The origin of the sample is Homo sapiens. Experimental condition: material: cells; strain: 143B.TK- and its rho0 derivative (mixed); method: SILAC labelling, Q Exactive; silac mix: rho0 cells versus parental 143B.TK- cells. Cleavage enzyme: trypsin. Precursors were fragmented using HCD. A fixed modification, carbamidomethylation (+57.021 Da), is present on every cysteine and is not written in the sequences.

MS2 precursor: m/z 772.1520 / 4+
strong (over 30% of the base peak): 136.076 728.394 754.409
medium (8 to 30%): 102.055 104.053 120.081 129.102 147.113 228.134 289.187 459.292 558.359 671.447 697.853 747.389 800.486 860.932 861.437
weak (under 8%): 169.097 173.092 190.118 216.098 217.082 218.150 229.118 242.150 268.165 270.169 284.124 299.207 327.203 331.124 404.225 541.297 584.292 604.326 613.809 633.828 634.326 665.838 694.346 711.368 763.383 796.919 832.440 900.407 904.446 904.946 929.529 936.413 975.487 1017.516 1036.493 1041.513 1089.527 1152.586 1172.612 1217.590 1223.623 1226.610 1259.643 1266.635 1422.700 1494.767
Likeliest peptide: AGVVANDAGDRVTPAVVAYSENEEIVGLAAK
Est. probability: 99%
PTMs: none
Matched intensity: 38%
Source protein: Heat shock 70 kDa protein 14 (HSPA14, Q0VDF9)
Taxon: Homo sapiens
Order not fixed by the main ion series: A1-V3, A5-T13, P14-A15, E21-N22, G27-L28
Annotation: [(102.055, "E immonium"), (129.102, "y1-H2O"), (136.076, "Y immonium"), (147.113, "y1"), (218.150, "y2"), (228.134, "b3"), (242.150, "int. GLA"), (268.165, "int. PAV"), (289.187, "y3"), (299.207, "a4"), (327.203, "b4"), (331.124, "int. SEN"), (459.292, "y5"), (558.359, "y6"), (613.809, "b13++"), (671.447, "y7"), (697.853, "b15++"), (747.389, "b16++"), (796.919, "b17++"), (800.486, "y8"), (832.440, "b18++"), (929.529, "y9"), (1172.612, "y11"), (1226.610, "b13"), (1259.643, "y12"), (1422.700, "y13")]